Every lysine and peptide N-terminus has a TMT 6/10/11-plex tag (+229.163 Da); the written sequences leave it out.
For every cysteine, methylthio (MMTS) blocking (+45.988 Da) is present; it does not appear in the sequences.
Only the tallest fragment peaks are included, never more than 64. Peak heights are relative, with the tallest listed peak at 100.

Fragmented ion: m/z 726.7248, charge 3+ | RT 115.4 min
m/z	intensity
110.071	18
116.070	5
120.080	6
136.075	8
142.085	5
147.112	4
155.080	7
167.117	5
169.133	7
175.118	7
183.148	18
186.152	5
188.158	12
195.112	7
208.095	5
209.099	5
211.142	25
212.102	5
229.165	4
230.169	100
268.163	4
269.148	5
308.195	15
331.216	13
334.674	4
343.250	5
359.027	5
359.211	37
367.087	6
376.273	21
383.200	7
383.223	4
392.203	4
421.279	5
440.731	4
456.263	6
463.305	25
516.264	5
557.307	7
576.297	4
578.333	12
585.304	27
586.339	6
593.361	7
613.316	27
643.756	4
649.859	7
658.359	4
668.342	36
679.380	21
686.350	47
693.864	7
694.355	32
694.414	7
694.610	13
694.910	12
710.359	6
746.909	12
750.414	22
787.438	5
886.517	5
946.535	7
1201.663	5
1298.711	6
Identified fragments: 230.169 is whole tag, 268.163 is internal-PVA, 331.216 is a1, 359.211 is b1, 376.273 is y1, 456.263 is b2, 463.305 is y2, 557.307 is a3, 578.333 is y3, 585.304 is b3, 649.859 is y11²⁺, 658.359 is a4, 668.342 is b4-H2O, 679.380 is y4, 686.350 is b4, 746.909 is y13²⁺, 750.414 is y5, 946.535 is y7, 1201.663 is y10, 1298.711 is y11
Possible identities:
  EPETPPPPTGPVATDSK | 0.99
Modifications: only the fixed ones
Calculated monoisotopic mass: 2177.1622 Da
Mass error: -4.4 ppm
Matched intensity: 54%
Bonds covered: 12 of 16
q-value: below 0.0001
Precursor neutral mass: 2177.153 Da

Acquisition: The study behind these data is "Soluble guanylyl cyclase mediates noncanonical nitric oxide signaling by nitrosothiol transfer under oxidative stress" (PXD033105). Species listed for the study: Mus musculus and Rattus norvegicus. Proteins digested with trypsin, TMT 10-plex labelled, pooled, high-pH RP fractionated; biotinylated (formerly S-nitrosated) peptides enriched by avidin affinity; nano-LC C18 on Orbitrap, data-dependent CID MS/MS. The sample was digested using trypsin. Acquisition was done on Q Exactive HF.